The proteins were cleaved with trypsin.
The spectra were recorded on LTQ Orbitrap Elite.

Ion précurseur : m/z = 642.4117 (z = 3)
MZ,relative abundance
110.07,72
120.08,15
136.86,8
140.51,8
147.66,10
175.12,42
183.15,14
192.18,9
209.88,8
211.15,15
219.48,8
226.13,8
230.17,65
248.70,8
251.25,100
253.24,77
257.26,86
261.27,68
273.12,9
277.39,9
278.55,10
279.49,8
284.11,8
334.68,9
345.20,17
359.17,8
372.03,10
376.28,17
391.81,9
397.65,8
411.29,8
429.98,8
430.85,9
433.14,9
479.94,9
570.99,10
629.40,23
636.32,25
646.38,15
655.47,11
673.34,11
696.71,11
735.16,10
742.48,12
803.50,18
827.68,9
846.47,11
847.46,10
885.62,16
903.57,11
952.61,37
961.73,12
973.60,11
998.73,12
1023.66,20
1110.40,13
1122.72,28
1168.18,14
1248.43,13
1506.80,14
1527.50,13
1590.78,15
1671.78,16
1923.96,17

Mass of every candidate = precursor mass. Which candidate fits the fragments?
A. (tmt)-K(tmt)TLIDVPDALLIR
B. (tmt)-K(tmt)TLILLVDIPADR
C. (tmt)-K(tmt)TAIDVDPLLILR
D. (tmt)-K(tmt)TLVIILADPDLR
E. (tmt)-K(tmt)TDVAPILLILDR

It's E: (tmt)-K(tmt)TDVAPILLILDR.

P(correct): 99%
Matched peaks: 175.12 = y_1; 230.17 = cleaved tag; 273.12 = y_2-NH3; 629.40 = y_5; 742.48 = y_6; 803.50 = b_3; 952.61 = y_8; 973.60 = b_5; 1023.66 = y_9; 1122.72 = y_10